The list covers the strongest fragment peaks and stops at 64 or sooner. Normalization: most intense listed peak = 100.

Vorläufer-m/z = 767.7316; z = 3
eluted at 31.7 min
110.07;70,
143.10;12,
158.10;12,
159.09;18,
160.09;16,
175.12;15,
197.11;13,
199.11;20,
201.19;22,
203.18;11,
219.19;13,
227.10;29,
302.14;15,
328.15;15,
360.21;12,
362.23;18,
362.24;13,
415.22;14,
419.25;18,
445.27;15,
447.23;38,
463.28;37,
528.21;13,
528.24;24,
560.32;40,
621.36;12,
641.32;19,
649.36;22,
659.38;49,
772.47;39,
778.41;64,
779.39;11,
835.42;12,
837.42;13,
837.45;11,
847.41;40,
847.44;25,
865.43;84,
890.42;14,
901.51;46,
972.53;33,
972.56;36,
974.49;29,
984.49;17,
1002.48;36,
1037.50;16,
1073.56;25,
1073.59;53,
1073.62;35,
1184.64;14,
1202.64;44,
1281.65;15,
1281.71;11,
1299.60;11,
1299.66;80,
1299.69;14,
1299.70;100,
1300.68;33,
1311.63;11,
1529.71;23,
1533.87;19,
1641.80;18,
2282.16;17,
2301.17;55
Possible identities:
1. [iTRAQ8plex]-GTWESHPETAELVLSQGR [99%]
Elemental formula: C93[13C]7H157N28[15N]O33; Theoretical neutral mass: 2300.1704 Da; Protein's organism: Mus musculus
Peak assignments:
110.07;70 "immonium H",
143.10;12 "n/a",
158.10;12 "n/a",
159.09;18 "immonium W",
160.09;16 "n/a",
175.12;15 "y1",
197.11;13 "n/a",
199.11;20 "internal-PE-CO",
201.19;22 "n/a",
203.18;11 "n/a",
219.19;13 "n/a",
227.10;29 "internal-PE",
302.14;15 "internal-ETA",
328.15;15 "internal-PET",
360.21;12 "y3",
362.23;18 "b1",
362.24;13 "n/a",
415.22;14 "n/a",
419.25;18 "n/a",
445.27;15 "b2-H2O",
447.23;38 "y4",
463.28;37 "b2",
528.21;13 "n/a",
528.24;24 "n/a",
560.32;40 "y5",
621.36;12 "a3",
641.32;19 "internal-PETAEL",
649.36;22 "b3",
659.38;49 "y6",
772.47;39 "y7",
778.41;64 "b4",
779.39;11 "n/a",
835.42;12 "n/a",
837.42;13 "n/a",
837.45;11 "n/a",
847.41;40 "b5-H2O",
847.44;25 "n/a",
865.43;84 "b5",
890.42;14 "n/a",
901.51;46 "y8",
972.53;33 "n/a",
972.56;36 "y9",
974.49;29 "a6",
984.49;17 "b6-H2O",
1002.48;36 "b6",
1037.50;16 "n/a",
1073.56;25 "n/a",
1073.59;53 "y10",
1073.62;35 "n/a",
1184.64;14 "y11-H2O",
1202.64;44 "y11",
1281.65;15 "n/a",
1281.71;11 "n/a",
1299.60;11 "n/a",
1299.66;80 "n/a",
1299.69;14 "y12",
1299.70;100 "n/a",
1300.68;33 "n/a",
1311.63;11 "b9-H2O",
1529.71;23 "b11",
1533.87;19 "n/a",
1641.80;18 "n/a",
2282.16;17 "n/a",
2301.17;55 "precursor"

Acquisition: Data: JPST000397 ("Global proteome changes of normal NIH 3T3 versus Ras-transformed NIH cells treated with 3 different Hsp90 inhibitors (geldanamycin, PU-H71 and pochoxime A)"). organism=Mus musculus. Recorded for this sample: material: cultured fibroblast cells; time: 24 h treatment; medium: DMEM with 10% fetal bovine serum; mixed in run: normal NIH-3T3 and Ras-transformed NIH-3T3 cells treated with vehicle (DMSO), geldanamycin, PU-H71 or pochoxime A. Proteins were proteolysed with trypsin. Mass spectrometer: TripleTOF 5600.